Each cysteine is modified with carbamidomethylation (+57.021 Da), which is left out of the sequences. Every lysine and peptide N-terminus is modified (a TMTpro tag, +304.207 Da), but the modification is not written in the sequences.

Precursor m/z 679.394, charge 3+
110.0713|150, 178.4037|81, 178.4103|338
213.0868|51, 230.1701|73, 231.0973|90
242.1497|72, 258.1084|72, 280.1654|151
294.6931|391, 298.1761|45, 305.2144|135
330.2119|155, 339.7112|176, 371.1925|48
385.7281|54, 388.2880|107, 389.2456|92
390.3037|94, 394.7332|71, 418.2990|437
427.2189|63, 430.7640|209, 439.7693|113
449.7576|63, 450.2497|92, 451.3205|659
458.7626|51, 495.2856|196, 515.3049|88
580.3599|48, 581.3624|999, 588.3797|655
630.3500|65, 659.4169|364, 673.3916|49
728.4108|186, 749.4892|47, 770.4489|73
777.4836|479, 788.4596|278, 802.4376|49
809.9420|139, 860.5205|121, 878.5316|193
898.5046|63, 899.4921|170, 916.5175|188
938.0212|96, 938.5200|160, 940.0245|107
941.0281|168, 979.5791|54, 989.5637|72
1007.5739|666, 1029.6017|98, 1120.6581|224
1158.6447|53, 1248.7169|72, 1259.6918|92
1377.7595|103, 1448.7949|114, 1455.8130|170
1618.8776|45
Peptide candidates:
1) IYPVTEIQEAHK | 99%
Modified residues: only the fixed ones
Chemical formula: C81[13C]14H152N18[15N]4O26
Theoretical neutral mass: 2035.1599 Da
Intensity explained: 82%
Bond coverage: 10 of 11
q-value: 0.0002
Protein match: Quinone oxidoreductase PIG3 (TP53I3, Q53FA7)
Residues: 304-315
Organism: Homo sapiens
Neutral mass: 2035.160 Da
Matched peaks: {"451.3205": "y1", "588.3797": "y2", "294.6931": "y2++", "659.4169": "y3", "330.2119": "y3++", "788.4596": "y4", "394.7332": "y4++", "916.5175": "y5", "458.7626": "y5++", "1029.6017": "y6", "515.3049": "y6++", "1158.6447": "y7", "1259.6918": "y8", "630.3500": "y8++", "1455.8130": "y10", "728.4108": "y10++", "1618.8776": "y11", "809.9420": "y11++", "418.2990": "b1", "581.3624": "b2", "777.4836": "b4", "878.5316": "b5", "1007.5739": "b6", "1120.6581": "b7", "1248.7169": "b8", "1377.7595": "b9", "1448.7949": "b10", "770.4489": "y4-H2O", "385.7281": "y4-H2O++", "898.5046": "y5-H2O", "899.4921": "y5-NH3", "449.7576": "y5-H2O++", "450.2497": "y5-NH3++", "860.5205": "b5-H2O", "989.5637": "b6-H2O", "390.3037": "a1", "749.4892": "a4", "979.5791": "a6", "673.3916": "precursor-H2O+++", "213.0868": "int TE-H2O", "231.0973": "int TE", "242.1497": "int IQ", "258.1084": "int QE", "280.1654": "int PVT-H2O", "298.1761": "int PVT", "371.1925": "int EIQ", "427.2189": "int PVTE", "110.0713": "imm. H", "305.2144": "whole tag"}

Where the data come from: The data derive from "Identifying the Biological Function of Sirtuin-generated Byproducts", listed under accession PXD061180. Organism: Homo sapiens. Recorded for this sample: strain: HCT116; material: cell lysate; extract: soluble fraction after 48-58 °C heat gradient; multiplexed treatments: water control, O-acetyl-ADP-ribose, ADP-ribose, nicotinamide, NAD, AMP (1 mM each). Protein cleavage by trypsin. Mass spectrometer: Orbitrap Fusion Lumos. Fragmentation method: HCD.